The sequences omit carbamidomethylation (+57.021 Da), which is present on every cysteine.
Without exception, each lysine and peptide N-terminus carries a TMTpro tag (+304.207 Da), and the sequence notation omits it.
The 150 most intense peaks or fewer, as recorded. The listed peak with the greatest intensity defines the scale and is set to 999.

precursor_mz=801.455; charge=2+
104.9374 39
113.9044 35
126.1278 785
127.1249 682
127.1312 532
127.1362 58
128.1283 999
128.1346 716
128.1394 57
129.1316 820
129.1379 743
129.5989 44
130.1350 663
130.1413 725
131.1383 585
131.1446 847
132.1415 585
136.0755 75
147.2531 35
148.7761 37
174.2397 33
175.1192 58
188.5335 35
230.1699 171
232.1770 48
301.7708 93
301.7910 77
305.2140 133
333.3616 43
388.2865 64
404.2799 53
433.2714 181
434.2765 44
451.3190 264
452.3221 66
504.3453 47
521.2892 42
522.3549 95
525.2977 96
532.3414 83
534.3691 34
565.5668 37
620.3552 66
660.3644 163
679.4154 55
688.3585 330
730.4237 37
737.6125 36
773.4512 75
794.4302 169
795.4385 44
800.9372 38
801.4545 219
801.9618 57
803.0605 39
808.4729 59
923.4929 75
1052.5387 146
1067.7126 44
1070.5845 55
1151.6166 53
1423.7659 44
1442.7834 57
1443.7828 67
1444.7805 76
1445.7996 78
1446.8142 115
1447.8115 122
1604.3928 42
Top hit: QVFDEEVK
Match probability: 99%
Calculated monoisotopic mass: 1600.8958 Da
Matched intensity: 80%
Cleavages seen: 7 of 7
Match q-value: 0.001
Order not fixed by the main ion series: none
Fragment assignments:
* 126.1278 = reporter ion
* 127.1249 = reporter ion
* 127.1312 = reporter ion
* 127.1362 = reporter ion
* 128.1283 = reporter ion
* 128.1346 = reporter ion
* 128.1394 = reporter ion
* 129.1316 = reporter ion
* 129.1379 = reporter ion
* 130.1350 = reporter ion
* 130.1413 = reporter ion
* 131.1383 = reporter ion
* 131.1446 = reporter ion
* 132.1415 = reporter ion
* 305.2140 = cleaved tag
* 433.2714 = b1
* 434.2765 = b1 13C
* 451.3190 = y1
* 452.3221 = y1 13C
* 504.3453 = a2
* 532.3414 = b2
* 679.4154 = b3
* 794.4302 = b4
* 795.4385 = b4 13C
* 801.4545 = p^2
* 801.9618 = p^2 13C
* 808.4729 = y4
* 923.4929 = b5
* 1052.5387 = b6
* 1070.5845 = y6
* 1151.6166 = y7-H2O

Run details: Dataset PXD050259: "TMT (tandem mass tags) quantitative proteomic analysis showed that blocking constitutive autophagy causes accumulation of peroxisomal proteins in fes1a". In terms of species, the sample is from Arabidopsis thaliana. Sample conditions: material: seedlings; medium: MS solid medium. Digestion: trypsin. The measurements used Q Exactive HF as the mass spectrometer and HCD for fragmentation.